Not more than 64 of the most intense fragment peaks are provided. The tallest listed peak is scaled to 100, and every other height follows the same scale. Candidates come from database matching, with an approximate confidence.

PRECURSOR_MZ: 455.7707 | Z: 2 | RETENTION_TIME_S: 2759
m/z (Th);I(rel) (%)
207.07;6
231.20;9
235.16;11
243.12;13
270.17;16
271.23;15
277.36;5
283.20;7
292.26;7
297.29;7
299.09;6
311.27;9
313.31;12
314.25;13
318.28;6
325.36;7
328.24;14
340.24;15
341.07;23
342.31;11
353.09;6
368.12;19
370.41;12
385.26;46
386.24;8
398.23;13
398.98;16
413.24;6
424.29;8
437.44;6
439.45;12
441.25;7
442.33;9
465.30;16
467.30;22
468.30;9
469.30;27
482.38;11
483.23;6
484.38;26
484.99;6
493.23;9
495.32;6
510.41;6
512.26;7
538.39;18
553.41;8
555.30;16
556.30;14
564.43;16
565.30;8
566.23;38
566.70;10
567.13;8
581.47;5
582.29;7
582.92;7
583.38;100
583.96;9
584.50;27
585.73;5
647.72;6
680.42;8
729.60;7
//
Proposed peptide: VVAAGANPVL
Confidence in the match: 99%
Mods: none
Chemical formula: C41H71N11O12
Monoisotopic mass: 909.5284 Da
Precursor error: -1.7 ppm
Intensity explained: 34%
Backbone bonds with an ion: 6 of 9
Observed mass: 909.527 Da
Termini: one end was not made by the enzyme
Stretches of unproven order: V1-A3, V9-L10
What each peak is: {"y(2)": 231.20, "y(3)": 328.24, "y(4)": 442.33, "b(3)": 270.17, "b(4)": 341.07, "b(5)": 398.23, "b(6)": 469.30, "b(7)": 583.38, "b(8)": 680.42, "y(4)-18": 424.29, "y(5)-18": 495.32, "b(7)-17": 566.23, "a(4)": 313.31, "a(6)": 441.25}

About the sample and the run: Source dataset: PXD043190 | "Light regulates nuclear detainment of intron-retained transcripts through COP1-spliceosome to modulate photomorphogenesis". The sample was taken from Arabidopsis thaliana. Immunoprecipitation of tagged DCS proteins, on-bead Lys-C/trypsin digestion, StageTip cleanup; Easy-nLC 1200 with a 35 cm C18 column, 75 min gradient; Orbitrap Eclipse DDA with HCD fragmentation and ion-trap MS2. Conditions of this sample: genotype: DCS4 overexpression (Flag tag); treatment: immunoprecipitation bait DCS4 (Flag tag). Protein cleavage by trypsin. Ion dissociation was performed by HCD. Fragment m/z values are accurate only to about 0.5.